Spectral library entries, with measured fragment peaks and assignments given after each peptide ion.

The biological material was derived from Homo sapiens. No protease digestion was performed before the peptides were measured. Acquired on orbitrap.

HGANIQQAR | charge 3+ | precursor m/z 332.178
69.070	9
74.061	29
84.045	53 imm Q-NH3
84.081	25
86.097	100 imm L/I
98.985	9
101.072	27 imm Q
104.071	10
110.072	31 imm H
116.071	12
129.103	36
130.087	18
136.076	13
139.124	40
143.155	21
159.113	12
171.113	10
175.120	45 y1+
195.089	15 b2+
223.065	10
237.123	12
246.157	14 y2+
257.125	9 int QQ
266.124	12 b3+
315.178	11
316.181	36
352.172	9 a4+
369.225	20
374.215	36 y3+
380.168	70 b4+
448.230	17
485.247	32 y4-NH3+
493.254	14 b5+
499.263	11
502.270	19 y4+
516.289	10
534.302	15
631.354	22
804.441	12
891.482	13
Assignment confidence: very strong

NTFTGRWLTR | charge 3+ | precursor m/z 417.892
87.056	12 a1+
88.040	7
112.087	3 imm R-NH3
120.081	26 imm F
129.103	4
136.076	4
143.082	8
171.077	8
175.120	15 y1+
188.103	10 a2+
201.124	4
216.098	5 b2+
221.129	6
231.114	5
257.125	5
259.107	7
276.167	6 y2+
285.088	6
362.527	3
386.535	4
389.252	3 y3+
403.543	7
423.242	4
509.785	5 y8-H2O++
531.781	4
539.310	5
575.328	7 y4+
676.390	12
771.426	6 y6-NH3+
788.455	24 y6+
871.493	3 y7-H2O+
872.466	6
889.504	100 y7+
1019.546	9 y8-NH3+
1036.571	83 y8+
1103.577	8
1137.622	27 y9+
1147.602	38
1155.573	7
1188.629	37
Assignment confidence: very strong

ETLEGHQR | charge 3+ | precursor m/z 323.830
70.065	20
72.081	13
74.061	41 imm T
84.045	29 imm E-H2O
86.061	10
86.097	44 imm L/I
102.055	10 a1+
104.071	12
110.072	13 imm H
129.103	10
130.050	24
140.071	19
159.077	11
175.120	55 y1+
182.154	10
185.092	14
197.129	9
261.156	25
263.103	70
286.151	20 y2-NH3+
296.133	8
303.177	13 y2+
306.150	9
313.653	12 y5++
357.704	8
370.197	11 y6++
440.237	16 y3+
497.258	42 y4+
525.137	10
585.269	10
608.290	47 y5-H2O+
626.300	12 y5+
645.319	100
766.328	12
807.359	11
819.362	22
837.372	23
894.394	34
906.386	15
924.402	62
Assignment confidence: very strong